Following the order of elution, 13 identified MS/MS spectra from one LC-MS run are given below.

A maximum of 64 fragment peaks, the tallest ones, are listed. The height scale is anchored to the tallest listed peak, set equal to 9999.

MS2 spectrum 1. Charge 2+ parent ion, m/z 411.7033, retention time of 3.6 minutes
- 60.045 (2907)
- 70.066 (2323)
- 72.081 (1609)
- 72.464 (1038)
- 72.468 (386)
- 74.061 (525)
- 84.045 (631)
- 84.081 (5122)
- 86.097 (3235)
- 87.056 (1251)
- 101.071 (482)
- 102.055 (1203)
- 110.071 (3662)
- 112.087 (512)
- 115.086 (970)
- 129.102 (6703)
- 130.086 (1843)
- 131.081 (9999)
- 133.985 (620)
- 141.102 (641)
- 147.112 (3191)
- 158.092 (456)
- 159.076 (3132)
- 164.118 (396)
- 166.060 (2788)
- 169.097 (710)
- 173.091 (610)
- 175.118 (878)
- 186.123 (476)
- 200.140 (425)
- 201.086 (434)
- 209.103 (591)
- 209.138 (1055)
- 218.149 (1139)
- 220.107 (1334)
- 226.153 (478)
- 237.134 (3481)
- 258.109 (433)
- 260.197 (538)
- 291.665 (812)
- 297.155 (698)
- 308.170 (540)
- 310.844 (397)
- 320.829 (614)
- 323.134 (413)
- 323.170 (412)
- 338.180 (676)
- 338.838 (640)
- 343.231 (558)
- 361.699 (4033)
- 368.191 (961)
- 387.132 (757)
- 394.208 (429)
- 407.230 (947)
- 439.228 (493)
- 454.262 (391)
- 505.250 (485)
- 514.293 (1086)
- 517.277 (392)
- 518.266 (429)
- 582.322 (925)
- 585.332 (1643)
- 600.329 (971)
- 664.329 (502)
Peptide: SAEQM[+15.9949]LK [near certain, 99%]
Monoisotopic mass: 821.3953 Da
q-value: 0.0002
Protein's organism: Nitrospira moscoviensis
Measured neutral mass: 821.392 Da
Annotated peaks:
ion	m/z
a2	131.08
y1-H2O	129.10
immonium K-NH3	84.08
immonium L/I	86.10
y1	147.11
b2	159.08
a1	60.05
y1-NH3	130.09
immonium E	102.06
y5-CH4SO	600.33
y6++	368.19
y3	407.23
immonium E-H2O	84.05
y3-CH4SO	343.23
y2	260.20
y5	664.33
immonium Q	101.07
y4-NH3	518.27
y4-H2O	517.28

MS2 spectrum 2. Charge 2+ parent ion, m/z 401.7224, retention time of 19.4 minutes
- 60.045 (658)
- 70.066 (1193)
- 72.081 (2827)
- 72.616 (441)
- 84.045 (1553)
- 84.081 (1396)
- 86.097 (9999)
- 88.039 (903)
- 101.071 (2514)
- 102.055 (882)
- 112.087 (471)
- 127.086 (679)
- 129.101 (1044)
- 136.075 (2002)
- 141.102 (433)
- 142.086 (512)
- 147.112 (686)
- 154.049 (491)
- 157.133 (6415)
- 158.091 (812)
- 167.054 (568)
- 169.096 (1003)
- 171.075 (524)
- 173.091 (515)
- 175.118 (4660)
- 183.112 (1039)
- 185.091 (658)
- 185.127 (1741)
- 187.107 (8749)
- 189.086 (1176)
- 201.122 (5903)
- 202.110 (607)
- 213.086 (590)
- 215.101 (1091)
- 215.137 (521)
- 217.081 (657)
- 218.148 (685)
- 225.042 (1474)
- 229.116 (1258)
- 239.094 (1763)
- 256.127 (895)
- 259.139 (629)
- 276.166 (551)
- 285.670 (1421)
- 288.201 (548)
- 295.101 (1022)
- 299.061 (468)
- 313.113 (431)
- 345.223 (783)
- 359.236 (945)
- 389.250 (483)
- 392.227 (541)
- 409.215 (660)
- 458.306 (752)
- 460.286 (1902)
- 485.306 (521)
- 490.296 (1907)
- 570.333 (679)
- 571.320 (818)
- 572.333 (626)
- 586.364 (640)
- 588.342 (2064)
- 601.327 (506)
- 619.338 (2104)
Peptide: SEQLGLR [very likely, 90%]; DVQTALR [long shot, 5%]
The fragments do not clearly separate these candidates.
Monoisotopic mass: 801.4345 Da
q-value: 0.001
Protein's organism: Nitrospira moscoviensis
Measured neutral mass: 801.430 Da
Annotated peaks under the best match:
ion	m/z
immonium L/I	86.10
y1	175.12
immonium Q	101.07
immonium E-H2O	84.05
a2	189.09
immonium E	102.06
y1-NH3	158.09
y3	345.22
y4	458.31
a1	60.05
b2	217.08
y5	586.36
y2	288.20
immonium R-NH3	112.09

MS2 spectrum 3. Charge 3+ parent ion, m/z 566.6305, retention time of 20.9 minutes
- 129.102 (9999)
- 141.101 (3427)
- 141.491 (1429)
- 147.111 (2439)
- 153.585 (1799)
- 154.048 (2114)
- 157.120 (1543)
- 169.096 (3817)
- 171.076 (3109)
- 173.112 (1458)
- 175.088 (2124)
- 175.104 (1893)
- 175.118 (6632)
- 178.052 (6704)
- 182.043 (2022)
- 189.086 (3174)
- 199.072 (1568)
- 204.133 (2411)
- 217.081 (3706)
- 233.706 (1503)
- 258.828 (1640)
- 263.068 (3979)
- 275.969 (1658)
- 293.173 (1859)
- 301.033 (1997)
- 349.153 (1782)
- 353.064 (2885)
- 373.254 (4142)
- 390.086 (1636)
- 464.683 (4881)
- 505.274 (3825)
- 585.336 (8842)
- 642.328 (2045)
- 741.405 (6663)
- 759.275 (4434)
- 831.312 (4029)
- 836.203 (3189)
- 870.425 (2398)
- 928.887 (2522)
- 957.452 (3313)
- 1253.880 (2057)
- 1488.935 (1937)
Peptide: SEGETREPVKPDVVR [very likely, 90%]
Monoisotopic mass: 1696.8744 Da
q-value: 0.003
Protein's organism: Nitrospira moscoviensis
Measured neutral mass: 1696.870 Da
Annotated peaks:
ion	m/z
y5	585.34
y13++	741.41
y1	175.12
y3	373.25
b2	217.08
a2	189.09
y5++	293.17
b2-H2O	199.07

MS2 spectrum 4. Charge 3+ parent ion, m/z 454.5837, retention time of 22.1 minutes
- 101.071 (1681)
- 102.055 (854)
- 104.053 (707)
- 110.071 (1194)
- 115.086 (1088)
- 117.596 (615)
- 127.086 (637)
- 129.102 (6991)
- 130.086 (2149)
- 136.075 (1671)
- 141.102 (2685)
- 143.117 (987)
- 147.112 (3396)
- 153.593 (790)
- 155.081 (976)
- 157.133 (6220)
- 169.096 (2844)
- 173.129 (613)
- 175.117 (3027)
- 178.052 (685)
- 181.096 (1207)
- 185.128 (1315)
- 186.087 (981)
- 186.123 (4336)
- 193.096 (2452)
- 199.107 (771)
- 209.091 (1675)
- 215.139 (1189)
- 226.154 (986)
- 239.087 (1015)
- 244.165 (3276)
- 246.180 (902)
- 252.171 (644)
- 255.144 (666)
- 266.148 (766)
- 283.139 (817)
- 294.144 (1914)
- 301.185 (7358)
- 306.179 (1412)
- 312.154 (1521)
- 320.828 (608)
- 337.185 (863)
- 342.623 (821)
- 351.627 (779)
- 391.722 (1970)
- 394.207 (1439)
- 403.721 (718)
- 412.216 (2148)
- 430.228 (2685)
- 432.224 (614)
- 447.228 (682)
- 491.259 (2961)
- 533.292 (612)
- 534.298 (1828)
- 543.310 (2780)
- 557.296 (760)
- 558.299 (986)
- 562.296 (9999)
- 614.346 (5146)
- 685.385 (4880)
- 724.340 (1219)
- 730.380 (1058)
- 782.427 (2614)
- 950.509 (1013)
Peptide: EPGKPAPAALEGPK [near certain, 98%]
Monoisotopic mass: 1360.7351 Da
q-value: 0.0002
Protein's organism: Nitrospira moscoviensis
Measured neutral mass: 1360.729 Da
Annotated peaks:
ion	m/z
b6-H2O	562.30
y3	301.19
y1-H2O	129.10
int(AL-CO)	157.13
y6	614.35
y7	685.39
int(GK)	186.12
y1	147.11
y2	244.17
b5-H2O	491.26
int(PA)	169.10
y5	543.31
int(PA-CO)	141.10
y4	430.23
y1-NH3	130.09
b4	412.22
y8++	391.72
b2-H2O	209.09
b4-H2O	394.21
int(AL)	185.13
b8-H2O	730.38
y2-H2O	226.15
int(PG)	155.08
int(PAPA)	337.19
a1	102.06
a2	199.11
int(PAP)	266.15
int(PG-CO)	127.09

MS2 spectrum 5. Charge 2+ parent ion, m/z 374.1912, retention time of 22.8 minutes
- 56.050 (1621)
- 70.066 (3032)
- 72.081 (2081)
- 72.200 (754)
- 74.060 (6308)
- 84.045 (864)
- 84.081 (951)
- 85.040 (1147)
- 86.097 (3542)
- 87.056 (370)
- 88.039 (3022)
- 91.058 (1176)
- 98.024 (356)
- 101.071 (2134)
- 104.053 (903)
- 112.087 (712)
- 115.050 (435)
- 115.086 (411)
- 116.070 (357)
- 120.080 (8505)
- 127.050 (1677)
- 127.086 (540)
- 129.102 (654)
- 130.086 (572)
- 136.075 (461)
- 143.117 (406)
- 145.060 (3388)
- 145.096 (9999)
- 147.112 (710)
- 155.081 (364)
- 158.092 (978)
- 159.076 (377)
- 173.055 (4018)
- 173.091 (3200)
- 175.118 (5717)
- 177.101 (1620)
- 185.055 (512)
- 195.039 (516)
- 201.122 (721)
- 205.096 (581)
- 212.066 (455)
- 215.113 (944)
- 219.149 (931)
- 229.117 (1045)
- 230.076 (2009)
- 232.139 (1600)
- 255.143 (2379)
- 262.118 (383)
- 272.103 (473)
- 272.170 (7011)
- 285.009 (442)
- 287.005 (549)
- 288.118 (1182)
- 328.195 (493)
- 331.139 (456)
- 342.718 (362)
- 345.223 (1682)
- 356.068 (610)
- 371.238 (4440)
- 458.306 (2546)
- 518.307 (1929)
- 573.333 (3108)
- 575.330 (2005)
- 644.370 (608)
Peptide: DGGFVPR [near certain, 99%]
Monoisotopic mass: 746.3711 Da
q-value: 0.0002
Protein's organism: Nitrospira moscoviensis
Measured neutral mass: 746.368 Da
Annotated peaks:
ion	m/z
immonium F	120.08
y2	272.17
y1	175.12
y3	371.24
b2	173.06
a2	145.06
immonium P	70.07
a1	88.04
y2-NH3	255.14
immonium V	72.08
b3	230.08
y5	575.33
y4	518.31
int(GF-CO)	177.10
y1-NH3	158.09
immonium R-NH3	112.09
int(GF)	205.10
b3-H2O	212.07
int(GG)	115.05
int(GGF)	262.12
int(GG-CO)	87.06
Probable second peptide in the scan: TADLLGR/2 at m/z 373.21, with b2 173.09, y2 232.14, b3 288.12, y3 345.22, y4 458.31, y5 573.33, y6 644.37

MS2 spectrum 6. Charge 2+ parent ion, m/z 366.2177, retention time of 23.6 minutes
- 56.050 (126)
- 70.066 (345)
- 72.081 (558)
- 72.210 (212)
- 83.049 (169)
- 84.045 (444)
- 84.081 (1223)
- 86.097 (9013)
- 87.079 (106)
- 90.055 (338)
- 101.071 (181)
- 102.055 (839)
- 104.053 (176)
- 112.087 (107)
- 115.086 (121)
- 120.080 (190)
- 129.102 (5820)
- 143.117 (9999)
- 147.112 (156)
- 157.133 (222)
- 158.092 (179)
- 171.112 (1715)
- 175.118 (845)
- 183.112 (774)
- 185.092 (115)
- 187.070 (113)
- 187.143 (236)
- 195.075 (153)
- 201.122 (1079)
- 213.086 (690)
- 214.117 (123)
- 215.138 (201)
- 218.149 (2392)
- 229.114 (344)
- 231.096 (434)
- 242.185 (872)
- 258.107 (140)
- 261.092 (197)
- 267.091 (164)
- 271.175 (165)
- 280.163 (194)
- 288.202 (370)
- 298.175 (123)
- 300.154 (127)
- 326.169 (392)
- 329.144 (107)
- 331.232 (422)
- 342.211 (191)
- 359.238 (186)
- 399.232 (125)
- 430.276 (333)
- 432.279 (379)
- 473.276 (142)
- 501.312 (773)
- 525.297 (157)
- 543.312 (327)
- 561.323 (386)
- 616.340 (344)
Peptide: GLETLKA [near certain, 99%]
Monoisotopic mass: 730.4225 Da
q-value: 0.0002
Protein's organism: Nitrospira moscoviensis
Measured neutral mass: 730.421 Da
Annotated peaks:
ion	m/z
a2	143.12
immonium L/I	86.10
y2	218.15
b2	171.11
immonium K-NH3	84.08
y2-NH3	201.12
int(LK)	242.19
immonium E	102.06
int(ET-H2O)	213.09
immonium E-H2O	84.05
int(ET)	231.10
y3	331.23
y5	561.32
y4	432.28
y1	90.06
y5-H2O	543.31
int(TL-CO)	187.14
int(TL)	215.14
b3	300.15

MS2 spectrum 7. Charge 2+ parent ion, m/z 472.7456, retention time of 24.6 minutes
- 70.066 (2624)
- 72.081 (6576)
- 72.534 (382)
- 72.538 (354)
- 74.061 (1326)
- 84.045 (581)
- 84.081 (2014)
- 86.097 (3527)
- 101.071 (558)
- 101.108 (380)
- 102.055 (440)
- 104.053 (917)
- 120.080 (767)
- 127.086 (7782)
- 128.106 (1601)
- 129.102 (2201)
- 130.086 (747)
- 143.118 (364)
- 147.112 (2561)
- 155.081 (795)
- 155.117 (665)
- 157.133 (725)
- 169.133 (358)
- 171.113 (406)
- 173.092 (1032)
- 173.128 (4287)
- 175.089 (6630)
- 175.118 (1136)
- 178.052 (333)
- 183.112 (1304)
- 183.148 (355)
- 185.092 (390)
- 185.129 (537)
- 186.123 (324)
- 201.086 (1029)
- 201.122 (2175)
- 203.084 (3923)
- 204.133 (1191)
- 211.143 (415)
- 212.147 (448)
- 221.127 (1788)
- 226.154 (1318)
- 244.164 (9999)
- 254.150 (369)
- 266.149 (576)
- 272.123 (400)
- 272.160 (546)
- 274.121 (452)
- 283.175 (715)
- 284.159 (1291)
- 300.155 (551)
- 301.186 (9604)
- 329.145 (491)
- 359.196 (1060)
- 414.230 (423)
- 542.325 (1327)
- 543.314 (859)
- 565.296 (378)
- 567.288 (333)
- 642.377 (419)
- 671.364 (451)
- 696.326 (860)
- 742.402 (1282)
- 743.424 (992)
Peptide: AMAEAGLPGK [near certain, 99%]
Monoisotopic mass: 943.4797 Da
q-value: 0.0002
Protein's organism: Nitrospira moscoviensis
Measured neutral mass: 943.477 Da
Annotated peaks:
ion	m/z
y3	301.19
a2	175.09
b2	203.08
immonium L/I	86.10
immonium P	70.07
y1	147.11
y1-H2O	129.10
immonium K-NH3	84.08
y6	542.33
y3-NH3	284.16
y8	742.40
y2	204.13
immonium M	104.05
y1-NH3	130.09
y3-H2O	283.18
immonium E-H2O	84.05
int(AEAG)	329.15
b3	274.12
y7	671.36
immonium E	102.06
int(AEA)	272.12
immonium K	101.11
y2-H2O	186.12

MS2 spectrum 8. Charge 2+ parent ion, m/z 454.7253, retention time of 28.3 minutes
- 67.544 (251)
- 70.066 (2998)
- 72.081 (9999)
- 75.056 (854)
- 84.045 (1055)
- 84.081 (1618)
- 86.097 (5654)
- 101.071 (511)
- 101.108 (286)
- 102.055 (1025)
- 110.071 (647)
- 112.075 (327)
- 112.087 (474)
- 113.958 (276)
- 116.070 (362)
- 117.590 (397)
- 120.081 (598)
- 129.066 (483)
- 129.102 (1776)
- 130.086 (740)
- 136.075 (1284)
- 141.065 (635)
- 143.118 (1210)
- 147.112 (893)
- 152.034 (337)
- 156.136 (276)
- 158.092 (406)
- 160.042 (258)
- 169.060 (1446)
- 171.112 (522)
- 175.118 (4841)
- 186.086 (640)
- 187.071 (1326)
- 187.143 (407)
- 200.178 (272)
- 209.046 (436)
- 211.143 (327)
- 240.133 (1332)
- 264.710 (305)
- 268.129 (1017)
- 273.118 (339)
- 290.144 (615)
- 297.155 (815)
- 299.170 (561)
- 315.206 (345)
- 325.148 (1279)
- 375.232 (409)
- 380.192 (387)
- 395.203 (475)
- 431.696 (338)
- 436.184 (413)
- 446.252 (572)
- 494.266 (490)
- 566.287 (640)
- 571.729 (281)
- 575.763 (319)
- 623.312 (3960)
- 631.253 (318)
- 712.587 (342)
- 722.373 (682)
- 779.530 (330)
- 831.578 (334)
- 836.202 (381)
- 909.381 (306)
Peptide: EGVGLYDR [near certain, 99%]
Monoisotopic mass: 907.4399 Da
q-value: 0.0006
Protein's organism: Nitrospira moscoviensis
Measured neutral mass: 907.436 Da
Annotated peaks:
ion	m/z
immonium V	72.08
immonium L/I	86.10
y1	175.12
y5	623.31
b2-H2O	169.06
b2	187.07
immonium Y	136.08
b4-H2O	325.15
int(GL-CO)	143.12
immonium E-H2O	84.05
a1	102.06
b3-H2O	268.13
y6	722.37
y4	566.29
y2	290.14
int(GL)	171.11
immonium R-NH3	112.09
y3-NH3	436.18
y1-NH3	158.09
y2-NH3	273.12

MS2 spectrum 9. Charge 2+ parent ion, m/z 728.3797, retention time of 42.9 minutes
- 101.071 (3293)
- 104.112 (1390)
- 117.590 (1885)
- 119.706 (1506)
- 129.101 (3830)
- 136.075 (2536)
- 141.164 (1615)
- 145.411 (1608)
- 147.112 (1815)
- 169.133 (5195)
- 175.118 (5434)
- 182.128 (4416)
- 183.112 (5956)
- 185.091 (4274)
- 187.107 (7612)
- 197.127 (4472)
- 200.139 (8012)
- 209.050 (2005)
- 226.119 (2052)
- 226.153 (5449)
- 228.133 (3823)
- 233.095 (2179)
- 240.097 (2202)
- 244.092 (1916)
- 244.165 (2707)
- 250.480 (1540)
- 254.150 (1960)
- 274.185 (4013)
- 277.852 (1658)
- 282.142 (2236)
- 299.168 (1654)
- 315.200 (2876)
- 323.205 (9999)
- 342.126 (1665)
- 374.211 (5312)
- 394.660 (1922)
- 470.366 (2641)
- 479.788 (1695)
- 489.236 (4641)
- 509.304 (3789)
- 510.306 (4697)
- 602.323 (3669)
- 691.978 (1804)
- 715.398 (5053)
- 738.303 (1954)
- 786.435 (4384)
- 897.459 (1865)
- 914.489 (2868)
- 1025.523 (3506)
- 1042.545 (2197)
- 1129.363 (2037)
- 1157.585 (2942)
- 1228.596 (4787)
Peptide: QVADQQALLDQAR [near certain, 99%]
Monoisotopic mass: 1454.7478 Da
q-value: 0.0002
Protein's organism: Nitrospira moscoviensis
Measured neutral mass: 1454.745 Da
Annotated peaks:
ion	m/z
a2	200.14
y1	175.12
y3	374.21
y6	715.40
y11	1228.60
y4	489.24
y7	786.44
b2	228.13
y5	602.32
y9-NH3	1025.52
a1	101.07
y10	1157.59
y8	914.49
b3-NH3	282.14
y9	1042.55
y8-NH3	897.46
b3	299.17

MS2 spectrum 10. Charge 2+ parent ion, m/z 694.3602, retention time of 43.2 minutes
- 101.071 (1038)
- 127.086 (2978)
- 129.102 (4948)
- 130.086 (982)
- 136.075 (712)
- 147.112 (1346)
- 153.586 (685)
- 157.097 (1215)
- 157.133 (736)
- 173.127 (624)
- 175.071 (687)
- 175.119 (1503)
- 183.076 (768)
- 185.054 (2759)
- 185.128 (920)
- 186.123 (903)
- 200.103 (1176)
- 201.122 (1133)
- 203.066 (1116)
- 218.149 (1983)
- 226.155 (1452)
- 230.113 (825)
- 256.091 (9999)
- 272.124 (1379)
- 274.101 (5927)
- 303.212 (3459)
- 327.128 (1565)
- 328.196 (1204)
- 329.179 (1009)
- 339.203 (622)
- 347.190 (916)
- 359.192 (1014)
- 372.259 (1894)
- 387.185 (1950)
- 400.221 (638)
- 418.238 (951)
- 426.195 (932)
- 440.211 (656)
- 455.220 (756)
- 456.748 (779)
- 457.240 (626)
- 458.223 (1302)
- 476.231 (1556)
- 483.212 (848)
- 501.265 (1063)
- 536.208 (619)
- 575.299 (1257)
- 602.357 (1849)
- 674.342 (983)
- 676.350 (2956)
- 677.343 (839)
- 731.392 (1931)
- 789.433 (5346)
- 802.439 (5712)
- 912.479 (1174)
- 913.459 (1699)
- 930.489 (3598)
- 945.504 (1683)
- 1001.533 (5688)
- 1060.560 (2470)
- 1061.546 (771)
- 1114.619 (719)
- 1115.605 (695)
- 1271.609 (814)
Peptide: DSALAQAEALDRK [near certain, 99%]
Monoisotopic mass: 1386.7103 Da
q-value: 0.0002
Protein's organism: Nitrospira moscoviensis
Measured neutral mass: 1386.706 Da
Annotated peaks:
ion	m/z
b3-H2O	256.09
b3	274.10
y7	802.44
y9	1001.53
y1-H2O	129.10
y8	930.49
y2	303.21
b2-H2O	185.05
b4	387.19
y6	731.39
y5	602.36
y8-NH3	913.46
int(AEA)	272.12
y1	147.11
b5	458.22
int(AQ)	200.10
y8-H2O	912.48
b2	203.07
y9++	501.27
immonium Q	101.07
a4	359.19
y1-NH3	130.09
y3	418.24
int(AL)	185.13
y8-H2O++	456.75
int(AL-CO)	157.13
y10	1114.62
a2	175.07
b5-H2O	440.21
y3-H2O	400.22
y8-NH3++	457.24

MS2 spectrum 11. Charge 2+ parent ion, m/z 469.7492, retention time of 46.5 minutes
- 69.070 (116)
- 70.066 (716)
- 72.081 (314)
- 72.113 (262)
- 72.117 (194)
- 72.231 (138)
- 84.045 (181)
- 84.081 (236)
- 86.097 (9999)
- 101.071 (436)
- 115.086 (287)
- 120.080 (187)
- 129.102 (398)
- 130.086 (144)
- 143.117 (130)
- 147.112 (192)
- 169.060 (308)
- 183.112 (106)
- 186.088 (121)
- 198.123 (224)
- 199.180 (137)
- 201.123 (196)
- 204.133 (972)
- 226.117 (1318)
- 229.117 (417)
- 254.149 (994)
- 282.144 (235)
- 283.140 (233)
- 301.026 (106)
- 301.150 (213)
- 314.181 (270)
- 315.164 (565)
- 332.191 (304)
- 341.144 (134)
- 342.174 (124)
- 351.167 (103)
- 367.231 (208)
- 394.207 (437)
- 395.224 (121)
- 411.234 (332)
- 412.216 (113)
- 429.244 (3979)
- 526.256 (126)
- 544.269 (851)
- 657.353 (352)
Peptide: [-17.0265]-QGILDPQGK [near certain, 99%]
Monoisotopic mass: 937.4869 Da
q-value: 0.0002
Protein's organism: Nitrospira moscoviensis
Measured neutral mass: 937.484 Da
Annotated peaks:
ion	m/z
immonium L/I	86.10
y4	429.24
int(PQ)	226.12
a3	254.15
y2	204.13
y5	544.27
immonium P	70.07
y3-NH3	315.16
immonium Q	101.07
int(LD)	229.12
y1-H2O	129.10
y6	657.35
y4-H2O	411.23
b2	169.06
y3	332.19
y3-H2O	314.18
immonium K-NH3	84.08
b3	282.14
int(PQG)	283.14
int(PQ-CO)	198.12
a4	367.23
int(LD-CO)	201.12
y1	147.11
a1	84.05
y1-NH3	130.09
int(DPQ)	341.14
y5-H2O	526.26
b4	395.22
int(QG)	186.09
y4-NH3	412.22

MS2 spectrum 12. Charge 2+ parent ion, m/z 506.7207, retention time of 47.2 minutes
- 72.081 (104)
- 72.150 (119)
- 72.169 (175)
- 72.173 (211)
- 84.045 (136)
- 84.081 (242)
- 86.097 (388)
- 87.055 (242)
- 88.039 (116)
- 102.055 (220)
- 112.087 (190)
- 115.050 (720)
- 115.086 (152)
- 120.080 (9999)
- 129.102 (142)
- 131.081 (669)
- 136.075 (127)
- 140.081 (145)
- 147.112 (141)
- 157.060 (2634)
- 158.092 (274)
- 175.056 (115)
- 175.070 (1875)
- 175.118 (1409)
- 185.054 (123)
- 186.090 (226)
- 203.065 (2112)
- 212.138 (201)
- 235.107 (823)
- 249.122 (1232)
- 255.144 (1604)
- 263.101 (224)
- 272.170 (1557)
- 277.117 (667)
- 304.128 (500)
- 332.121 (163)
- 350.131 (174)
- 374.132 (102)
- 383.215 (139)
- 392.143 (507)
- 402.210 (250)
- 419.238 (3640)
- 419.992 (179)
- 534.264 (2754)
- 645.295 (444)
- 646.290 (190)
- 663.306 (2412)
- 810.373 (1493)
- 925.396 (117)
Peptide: SDFEDFPR [near certain, 99%]
Monoisotopic mass: 1011.4298 Da
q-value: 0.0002
Protein's organism: Nitrospira moscoviensis
Measured neutral mass: 1011.427 Da
Annotated peaks:
ion	m/z
immonium F	120.08
y3	419.24
y4	534.26
y5	663.31
b2	203.07
a2	175.07
y2-NH3	255.14
y2	272.17
y6	810.37
y1	175.12
int(FE-CO)	249.12
int(DF-CO)	235.11
int(FE)	277.12
int(DFE)	392.14
y5-H2O	645.30
y1-NH3	158.09
y3-NH3	402.21
int(DF)	263.10
immonium E	102.06
immonium R-NH3	112.09
b3	350.13
b3-H2O	332.12
immonium E-H2O	84.05
b2-H2O	185.05
y7	925.40
immonium D	88.04
int(DFE-H2O)	374.13

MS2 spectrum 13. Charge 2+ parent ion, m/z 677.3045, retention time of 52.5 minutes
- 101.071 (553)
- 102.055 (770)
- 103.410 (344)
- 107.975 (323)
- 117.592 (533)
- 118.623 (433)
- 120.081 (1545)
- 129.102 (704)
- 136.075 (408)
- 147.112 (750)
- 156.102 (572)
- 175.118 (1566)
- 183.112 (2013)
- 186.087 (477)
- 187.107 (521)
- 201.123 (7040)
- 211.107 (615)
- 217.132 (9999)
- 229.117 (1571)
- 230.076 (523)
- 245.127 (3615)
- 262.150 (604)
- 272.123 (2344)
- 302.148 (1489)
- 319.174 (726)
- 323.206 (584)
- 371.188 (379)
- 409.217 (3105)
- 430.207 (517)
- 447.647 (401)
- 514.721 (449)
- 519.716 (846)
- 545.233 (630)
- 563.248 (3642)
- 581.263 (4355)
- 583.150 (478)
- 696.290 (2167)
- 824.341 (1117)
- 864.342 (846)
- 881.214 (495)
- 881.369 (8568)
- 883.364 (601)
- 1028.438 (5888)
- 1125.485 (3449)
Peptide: EVPFGQDGDFSR [near certain, 99%]
Monoisotopic mass: 1352.5997 Da
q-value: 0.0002
Protein's organism: Nitrospira moscoviensis
Measured neutral mass: 1352.594 Da
Annotated peaks:
ion	m/z
y8	881.37
a2	201.12
y9	1028.44
y5	581.26
y10++	563.25
y2-NH3	245.13
y10	1125.49
y3	409.22
y6	696.29
b2	229.12
y1	175.12
immonium F	120.08
int(PFG)	302.15
y7	824.34
y8-NH3	864.34
a1	102.06
int(PFGQD)	545.23
b2-H2O	211.11
y2	262.15
immonium Q	101.07
int(PFGQ)	430.21
int(GQ)	186.09
y9++	514.72

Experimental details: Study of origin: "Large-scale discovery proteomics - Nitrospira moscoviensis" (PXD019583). The sample material stems from Nitrospira moscoviensis. The sample: run type: fraction series; strain: M-1; genome: NZ_CP011801.1; material: cells; medium: NOB mineral salts medium with nitrite; setting: membrane bioreactor, steady state; extract: soluble protein fraction, high pH reversed-phase fractionated; fraction: high pH fraction 2. Enzyme: trypsin. Source instrument: Q Exactive.